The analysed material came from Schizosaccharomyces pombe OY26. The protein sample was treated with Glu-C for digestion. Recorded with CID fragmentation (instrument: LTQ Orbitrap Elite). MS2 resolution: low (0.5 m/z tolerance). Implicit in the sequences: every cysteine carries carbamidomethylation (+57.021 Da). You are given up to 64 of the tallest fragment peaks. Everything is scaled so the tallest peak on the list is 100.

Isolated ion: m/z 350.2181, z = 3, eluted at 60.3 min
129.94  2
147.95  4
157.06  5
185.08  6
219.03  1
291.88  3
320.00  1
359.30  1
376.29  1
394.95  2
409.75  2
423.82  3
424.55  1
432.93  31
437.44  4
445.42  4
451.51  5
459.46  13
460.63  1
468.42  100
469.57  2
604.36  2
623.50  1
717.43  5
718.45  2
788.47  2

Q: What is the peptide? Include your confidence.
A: IALKKYLAE
How sure: very high

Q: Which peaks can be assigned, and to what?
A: y1 at 147.95, a2 at 157.06, b2 at 185.08, y2 at 219.03, y7-H2O^2+ at 423.82, y7^2+ at 432.93, b8^2+ at 451.51, y8-H2O^2+ at 459.46, y8^2+ at 468.42, b6 at 717.43, b6 isotope at 718.45

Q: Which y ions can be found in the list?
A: y1, y2, y7 and y8.

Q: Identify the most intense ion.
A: The peak at m/z 468.42 is y8^2+: the last 8 residues (ALKKYLAE), charge 2+.

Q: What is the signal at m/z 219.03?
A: The signal at m/z 219.03 corresponds to y2, namely the last 2 residues (AE), charge 1+.